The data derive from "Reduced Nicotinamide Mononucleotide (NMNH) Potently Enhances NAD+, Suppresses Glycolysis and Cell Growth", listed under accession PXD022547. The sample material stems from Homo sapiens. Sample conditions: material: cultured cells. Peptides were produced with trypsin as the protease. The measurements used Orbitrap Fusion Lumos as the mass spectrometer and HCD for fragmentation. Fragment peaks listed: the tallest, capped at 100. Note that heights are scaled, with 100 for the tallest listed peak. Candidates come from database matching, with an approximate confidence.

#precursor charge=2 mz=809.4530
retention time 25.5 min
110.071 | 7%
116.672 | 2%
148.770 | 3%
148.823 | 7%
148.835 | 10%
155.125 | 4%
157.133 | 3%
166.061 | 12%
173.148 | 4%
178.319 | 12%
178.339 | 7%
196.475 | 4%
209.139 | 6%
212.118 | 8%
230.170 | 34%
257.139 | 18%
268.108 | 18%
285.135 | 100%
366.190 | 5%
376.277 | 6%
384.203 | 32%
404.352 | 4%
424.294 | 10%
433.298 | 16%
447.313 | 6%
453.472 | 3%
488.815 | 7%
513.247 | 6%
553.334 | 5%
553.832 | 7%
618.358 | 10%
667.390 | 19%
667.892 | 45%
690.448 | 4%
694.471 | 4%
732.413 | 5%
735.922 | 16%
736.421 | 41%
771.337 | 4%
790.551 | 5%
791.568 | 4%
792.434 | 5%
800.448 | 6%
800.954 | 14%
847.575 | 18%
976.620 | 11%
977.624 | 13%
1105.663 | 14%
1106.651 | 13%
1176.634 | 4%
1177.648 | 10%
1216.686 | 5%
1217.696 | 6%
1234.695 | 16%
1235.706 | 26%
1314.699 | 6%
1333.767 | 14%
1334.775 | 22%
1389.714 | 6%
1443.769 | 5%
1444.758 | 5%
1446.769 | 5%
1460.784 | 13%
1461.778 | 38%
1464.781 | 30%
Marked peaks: 376.28 y1 | 433.30 y2 | 790.55 y3 | 847.58 y4 | 976.62 y5 | 488.82 y5++ | 1105.66 y6 | 553.33 y6++ | 1234.70 y7 | 1333.77 y8 | 667.39 y8++ | 735.92 y9++ | 285.14 b2 | 384.20 b3 | 513.25 b4 | 771.34 b6 | 1216.69 y7-H2O | 366.19 b3-H2O | 257.14 a2 | 800.45 parent-H2O++ | 110.07 imm. H | 230.17 intact tag | 977.62 y5 iso1 | 1217.70 y7-H2O iso1 | 1334.78 y8 iso1
Potential peptides:
* FHVEEEGK(+229.16)GK(+229.16) (0.99)
PTMs: a TMT 6/10/11-plex tag on K8 and a TMT 6/10/11-plex tag on K10; Calculated mass: 1616.8928 Da; Intensity explained: 49%; Taxon: Homo sapiens